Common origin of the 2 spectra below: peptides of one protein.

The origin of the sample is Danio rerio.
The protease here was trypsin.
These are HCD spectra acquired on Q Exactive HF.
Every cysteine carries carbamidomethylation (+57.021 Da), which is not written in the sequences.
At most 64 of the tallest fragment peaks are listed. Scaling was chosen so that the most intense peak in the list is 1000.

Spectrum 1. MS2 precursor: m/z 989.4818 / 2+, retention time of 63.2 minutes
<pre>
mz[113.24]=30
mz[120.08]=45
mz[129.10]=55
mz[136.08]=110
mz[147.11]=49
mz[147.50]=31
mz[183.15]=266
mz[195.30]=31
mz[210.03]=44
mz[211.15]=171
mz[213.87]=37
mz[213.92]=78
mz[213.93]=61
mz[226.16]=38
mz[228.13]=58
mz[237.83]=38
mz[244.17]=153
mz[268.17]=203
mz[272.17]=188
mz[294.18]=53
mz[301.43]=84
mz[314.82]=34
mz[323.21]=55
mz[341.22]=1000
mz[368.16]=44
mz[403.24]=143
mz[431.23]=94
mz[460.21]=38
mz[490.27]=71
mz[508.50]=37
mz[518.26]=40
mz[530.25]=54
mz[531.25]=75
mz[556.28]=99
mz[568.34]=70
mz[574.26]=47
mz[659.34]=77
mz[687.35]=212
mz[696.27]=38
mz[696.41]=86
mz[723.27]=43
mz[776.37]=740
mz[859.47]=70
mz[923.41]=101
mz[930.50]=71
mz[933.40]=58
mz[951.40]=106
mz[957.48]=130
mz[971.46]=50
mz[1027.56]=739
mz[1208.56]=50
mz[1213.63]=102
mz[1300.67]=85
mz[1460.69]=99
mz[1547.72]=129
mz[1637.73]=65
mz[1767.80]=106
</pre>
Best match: PIGYSCSWPAYQGGLPPK
Probability correct: 99%
Also possible: none
Interpreted peaks:
341.22 → y3+
1027.56 → y10+
183.15 → a2+
268.17 → b3+
211.15 → b2+
244.17 → y2+
403.24 → a4+
1547.72 → y14+
136.08 → immonium Y
951.40 → b8+
1767.80 → y16+
1213.63 → y11+
923.41 → a8+
1460.69 → y13+
431.23 → b4+
696.41 → y7+
1300.67 → y12+
930.50 → y9+
490.27 → a5+
859.47 → y8+
568.34 → y6+
1637.73 → b15+
228.13 → internal GGL
933.40 → b8-H2O+
129.10 → y1-H2O+
323.21 → y3-H2O+
147.11 → y1+
574.26 → internal PAYQGG
518.26 → b5+
226.16 → y2-H2O+

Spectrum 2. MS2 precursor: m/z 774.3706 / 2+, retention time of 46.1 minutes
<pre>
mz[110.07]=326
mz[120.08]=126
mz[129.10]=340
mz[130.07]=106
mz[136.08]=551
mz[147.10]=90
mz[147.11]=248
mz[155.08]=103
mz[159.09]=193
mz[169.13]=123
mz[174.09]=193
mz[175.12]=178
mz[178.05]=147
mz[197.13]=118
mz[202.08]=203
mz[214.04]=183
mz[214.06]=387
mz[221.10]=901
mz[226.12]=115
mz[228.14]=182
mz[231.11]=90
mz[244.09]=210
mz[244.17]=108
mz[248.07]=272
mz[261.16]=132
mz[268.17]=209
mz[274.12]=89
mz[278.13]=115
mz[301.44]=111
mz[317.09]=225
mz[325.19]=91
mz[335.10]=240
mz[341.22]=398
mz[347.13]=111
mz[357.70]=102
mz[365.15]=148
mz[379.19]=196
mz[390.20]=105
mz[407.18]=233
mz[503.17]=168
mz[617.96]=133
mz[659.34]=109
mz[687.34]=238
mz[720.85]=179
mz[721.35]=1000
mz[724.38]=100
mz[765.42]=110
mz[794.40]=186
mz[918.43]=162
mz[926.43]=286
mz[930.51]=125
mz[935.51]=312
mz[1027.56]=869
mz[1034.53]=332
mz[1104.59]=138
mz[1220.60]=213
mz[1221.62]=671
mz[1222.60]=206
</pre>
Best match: SCSWPAYQGGLPPK
Probability correct: 99%
Also possible: none
Interpreted peaks:
1027.56 → y10+
136.08 → immonium Y
341.22 → y3+
129.10 → y1-H2O+
248.07 → b2+
147.11 → y1+
335.10 → b3+
317.09 → b3-H2O+
268.17 → internal GLP
159.09 → immonium W
228.14 → internal GGL
503.17 → b4-H2O+
930.51 → y9+
244.17 → y2+
325.19 → internal GGLP

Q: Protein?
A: Alpha-galactosidase (naga, A0A0R4IJL2).

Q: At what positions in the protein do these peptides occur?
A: PIGYSCSWPAYQGGLPPK (183-200), SCSWPAYQGGLPPK (187-200).

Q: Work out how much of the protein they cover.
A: The peptides include 18 of the 437 residues of the protein (4%).